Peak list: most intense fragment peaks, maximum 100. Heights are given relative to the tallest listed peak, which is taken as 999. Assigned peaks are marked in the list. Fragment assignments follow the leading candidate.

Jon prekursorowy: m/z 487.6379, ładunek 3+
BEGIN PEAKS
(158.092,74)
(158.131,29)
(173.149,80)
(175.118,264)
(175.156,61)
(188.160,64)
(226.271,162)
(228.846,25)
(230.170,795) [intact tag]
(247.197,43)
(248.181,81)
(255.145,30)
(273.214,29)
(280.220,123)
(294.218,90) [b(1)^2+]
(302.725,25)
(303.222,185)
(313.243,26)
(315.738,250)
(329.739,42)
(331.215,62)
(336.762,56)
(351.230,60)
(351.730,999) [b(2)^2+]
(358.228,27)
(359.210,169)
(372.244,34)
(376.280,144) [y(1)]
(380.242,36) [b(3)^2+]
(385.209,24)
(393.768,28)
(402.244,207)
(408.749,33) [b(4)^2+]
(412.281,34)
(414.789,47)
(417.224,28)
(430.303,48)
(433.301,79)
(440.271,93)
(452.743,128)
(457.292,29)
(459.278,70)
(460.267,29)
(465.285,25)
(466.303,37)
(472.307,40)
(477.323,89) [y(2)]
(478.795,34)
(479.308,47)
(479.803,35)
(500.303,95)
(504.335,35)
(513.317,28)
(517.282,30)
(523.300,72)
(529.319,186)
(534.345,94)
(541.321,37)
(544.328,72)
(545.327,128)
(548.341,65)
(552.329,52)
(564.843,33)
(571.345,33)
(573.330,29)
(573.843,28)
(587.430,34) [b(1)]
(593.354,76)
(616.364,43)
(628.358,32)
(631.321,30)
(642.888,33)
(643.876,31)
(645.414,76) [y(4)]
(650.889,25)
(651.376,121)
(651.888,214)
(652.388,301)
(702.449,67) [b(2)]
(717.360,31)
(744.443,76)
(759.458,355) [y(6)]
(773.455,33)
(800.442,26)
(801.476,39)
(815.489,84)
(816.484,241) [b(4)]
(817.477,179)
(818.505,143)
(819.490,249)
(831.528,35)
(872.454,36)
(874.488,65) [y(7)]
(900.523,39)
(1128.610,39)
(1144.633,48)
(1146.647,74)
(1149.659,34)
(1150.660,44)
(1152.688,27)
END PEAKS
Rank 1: (tmt)-K(tmt)DGGPATK(tmt) (confident, 98%)
Molecular formula: C56[13C]12H116N13[15N]3O18 | Protein match: SWI/SNF complex subunit SMARCC1 (SMARCC1, Q92922) | Location: 34-41 | Organism: Homo sapiens | Precursor neutral mass: 1459.892 Da | Order not fixed by the main ion series: P5-A6

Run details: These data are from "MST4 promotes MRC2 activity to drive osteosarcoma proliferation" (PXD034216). The sample was prepared from Homo sapiens. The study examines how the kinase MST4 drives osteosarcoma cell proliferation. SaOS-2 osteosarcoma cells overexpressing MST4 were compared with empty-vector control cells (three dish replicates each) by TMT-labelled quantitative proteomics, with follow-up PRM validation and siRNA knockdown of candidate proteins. Experimental condition: strain: SaOS-2; material: osteosarcoma cells; tmt mix: MST4 overexpression and empty vector control, three replicates each. The protease used was trypsin. Acquired on Orbitrap Fusion with HCD.